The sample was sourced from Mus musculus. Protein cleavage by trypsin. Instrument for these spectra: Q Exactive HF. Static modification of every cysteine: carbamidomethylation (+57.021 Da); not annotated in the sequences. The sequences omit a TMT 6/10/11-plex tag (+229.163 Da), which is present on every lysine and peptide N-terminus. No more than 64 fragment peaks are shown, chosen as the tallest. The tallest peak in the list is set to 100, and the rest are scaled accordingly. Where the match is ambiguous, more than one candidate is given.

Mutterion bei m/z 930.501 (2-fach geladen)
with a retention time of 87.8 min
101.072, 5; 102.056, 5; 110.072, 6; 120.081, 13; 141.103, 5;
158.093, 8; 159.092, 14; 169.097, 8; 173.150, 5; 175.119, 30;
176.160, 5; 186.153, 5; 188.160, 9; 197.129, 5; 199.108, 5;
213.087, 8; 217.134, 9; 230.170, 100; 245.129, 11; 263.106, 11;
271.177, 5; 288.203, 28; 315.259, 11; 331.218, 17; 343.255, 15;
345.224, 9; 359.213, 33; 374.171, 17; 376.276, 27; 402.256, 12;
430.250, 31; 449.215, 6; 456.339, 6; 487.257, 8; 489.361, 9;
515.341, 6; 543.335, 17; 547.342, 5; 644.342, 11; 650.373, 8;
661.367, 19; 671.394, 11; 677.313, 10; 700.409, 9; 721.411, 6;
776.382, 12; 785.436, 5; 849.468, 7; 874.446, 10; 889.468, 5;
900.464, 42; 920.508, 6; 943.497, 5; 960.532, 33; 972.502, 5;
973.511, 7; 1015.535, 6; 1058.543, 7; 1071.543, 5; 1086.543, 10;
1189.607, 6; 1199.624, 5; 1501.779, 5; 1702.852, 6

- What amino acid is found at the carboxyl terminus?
  Arginine, written R.

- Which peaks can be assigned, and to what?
  y1 175.119; y2 288.203; y5 661.367; y7 960.532; y9 1189.607; y12 1501.779; b1 359.213; b2 430.250; b3 543.335; b4 671.394; b5 785.436; b6 900.464; b7 1086.543; b8 1199.624; y1-NH3 158.093; y2-NH3 271.177; y5-NH3 644.342; y7-NH3 943.497; a1 331.218; a2 402.256; a3 515.341; a7 1058.543; internal PF-CO 217.134; internal PF 245.129; internal PFE 374.171; internal LPFE 487.257; immonium Q 101.072; immonium E 102.056; immonium F 120.081; immonium W 159.092; tag ion 230.170

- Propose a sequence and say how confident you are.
  1. EALQNDWLPFELR, probability 99%

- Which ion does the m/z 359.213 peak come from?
  m/z 359.213 = b1; the first residue (E), charge 1+.

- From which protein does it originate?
  UBX domain-containing protein 6 (Ubxn6, Q99PL6), residues 368 to 380.